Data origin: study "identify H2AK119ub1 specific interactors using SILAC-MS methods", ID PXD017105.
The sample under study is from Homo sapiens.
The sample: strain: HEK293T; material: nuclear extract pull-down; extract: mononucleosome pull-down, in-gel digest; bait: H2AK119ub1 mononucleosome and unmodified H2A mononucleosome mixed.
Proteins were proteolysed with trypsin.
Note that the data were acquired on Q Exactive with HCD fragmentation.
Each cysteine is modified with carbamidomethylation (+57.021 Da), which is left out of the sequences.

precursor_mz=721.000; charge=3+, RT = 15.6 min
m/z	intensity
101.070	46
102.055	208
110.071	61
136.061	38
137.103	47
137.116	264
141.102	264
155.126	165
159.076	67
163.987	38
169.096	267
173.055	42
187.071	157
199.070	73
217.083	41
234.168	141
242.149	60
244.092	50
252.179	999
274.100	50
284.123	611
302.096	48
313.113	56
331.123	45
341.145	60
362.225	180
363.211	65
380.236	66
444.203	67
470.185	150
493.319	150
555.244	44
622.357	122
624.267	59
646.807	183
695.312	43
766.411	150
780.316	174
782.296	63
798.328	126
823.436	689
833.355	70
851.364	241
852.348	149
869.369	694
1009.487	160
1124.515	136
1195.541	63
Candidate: K[Label:13C(6)15N(2)]DENESSAPADGEGGSELQPK[Label:13C(6)15N(2)] [confident, 99%]
Theoretical neutral mass: 2159.9789 Da
Explained intensity: 92%
Source protein: Telomeric repeat-binding factor 2 (TERF2, Q15554)
Protein's organism: Homo sapiens
Observed mass: 2159.978 Da
Order not fixed by the main ion series: K1-E5, G12-E13, G15-S16
Assignments: 101.070 [immonium Q], 102.055 [immonium E], 137.116 [y1-18], 141.102 [int. AP-28], 155.126 [y1], 159.076 [int. SA], 169.096 [int. AP], 173.055 [int. DG], 187.071 [int. AD], 234.168 [y2-18], 242.149 [int. LQ], 244.092 [int. EN], 252.179 [y2], 274.100 [int. GSE], 284.123 [int. PAD], 302.096 [int. DGE], 313.113 [int. NES-18], 331.123 [int. NES], 341.145 [int. PADG], 362.225 [y3-18], 363.211 [y3-17], 380.236 [y3], 470.185 [int. PADGE], 493.319 [y4], 622.357 [y5], 624.267 [b5], 646.807 [y13^2], 766.411 [y7], 780.316 [b7-18], 798.328 [b7], 823.436 [y8], 851.364 [b8-18], 852.348 [b8-17], 869.369 [b8], 1009.487 [y10], 1124.515 [y11], 1195.541 [y12]